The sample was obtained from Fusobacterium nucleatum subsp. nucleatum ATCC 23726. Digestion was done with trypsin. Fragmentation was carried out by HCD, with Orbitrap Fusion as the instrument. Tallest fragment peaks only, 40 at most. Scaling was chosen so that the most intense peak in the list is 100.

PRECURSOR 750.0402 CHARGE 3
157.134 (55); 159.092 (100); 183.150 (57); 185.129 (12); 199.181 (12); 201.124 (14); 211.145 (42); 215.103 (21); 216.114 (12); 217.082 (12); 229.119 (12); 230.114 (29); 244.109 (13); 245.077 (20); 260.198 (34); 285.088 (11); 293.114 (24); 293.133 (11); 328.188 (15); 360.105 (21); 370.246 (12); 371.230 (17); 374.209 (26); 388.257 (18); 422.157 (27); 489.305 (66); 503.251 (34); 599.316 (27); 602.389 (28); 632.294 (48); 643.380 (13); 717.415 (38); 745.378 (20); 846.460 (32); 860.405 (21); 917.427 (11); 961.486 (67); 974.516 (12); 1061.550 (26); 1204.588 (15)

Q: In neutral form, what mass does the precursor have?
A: 2247.099 Da [(m/z − 1.00728) × 3].

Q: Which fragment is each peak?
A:
159.09: W immonium
961.49: y8
489.31: y4
183.15: IP-CO internal
157.13: a2
632.29: PIYEE internal
211.15: IP internal
717.42: y6
503.25: PIYE internal
260.20: y2
846.46: y7
230.11: TQ internal
602.39: y5
422.16: YEE internal
374.21: PIY internal
293.11: YE internal
360.11: DED internal
245.08: DE internal
745.38: PIYEEL internal
388.26: y3
371.23: y3-NH3
1204.59: y10
201.12: LD-CO internal
244.11: GW internal
216.11: GW-CO internal
185.13: b2
217.08: DE-CO internal
370.25: y3-H2O
229.12: LD internal

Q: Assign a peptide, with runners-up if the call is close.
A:
1. AIPIYEELDGWDEDITQIK (0.99)

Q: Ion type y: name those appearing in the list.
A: y2, y3, y4, y5, y6, y7, y8 and y10.

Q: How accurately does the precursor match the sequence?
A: Computed m/z 750.0388, giving +1.8 ppm error.